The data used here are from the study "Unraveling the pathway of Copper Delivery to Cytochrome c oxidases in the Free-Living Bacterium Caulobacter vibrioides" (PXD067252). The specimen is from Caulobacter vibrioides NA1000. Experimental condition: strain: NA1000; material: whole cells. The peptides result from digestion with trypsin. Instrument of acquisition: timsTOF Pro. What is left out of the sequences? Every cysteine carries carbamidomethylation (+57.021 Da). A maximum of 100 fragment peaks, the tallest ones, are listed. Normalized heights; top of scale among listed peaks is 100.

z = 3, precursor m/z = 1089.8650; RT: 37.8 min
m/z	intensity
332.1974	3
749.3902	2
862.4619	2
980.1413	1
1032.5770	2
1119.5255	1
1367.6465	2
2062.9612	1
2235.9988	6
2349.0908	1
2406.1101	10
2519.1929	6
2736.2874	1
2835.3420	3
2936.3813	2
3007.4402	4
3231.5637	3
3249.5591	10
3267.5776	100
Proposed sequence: LFATTNTIGLGDTTGLYHGTQQINQGQM[Oxidation]DR
Confidence in the match: 90%
Error: +3.2 ppm
Bond coverage: 8 of 29
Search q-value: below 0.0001
Fragment assignments:
| m/z | ion |
|---|---|
| 3267.58 | parent |
| 2406.11 | y22 |
| 2236.00 | y20 |
| 2519.19 | y23 |
| 3007.44 | y28 |
| 332.20 | b3 |
| 2835.34 | y26 |
| 749.39 | b7 |
| 862.46 | b8 |
| 1367.65 | y25++ |
| 1032.58 | b10 |
| 2936.38 | y27 |
| 2349.09 | y21 |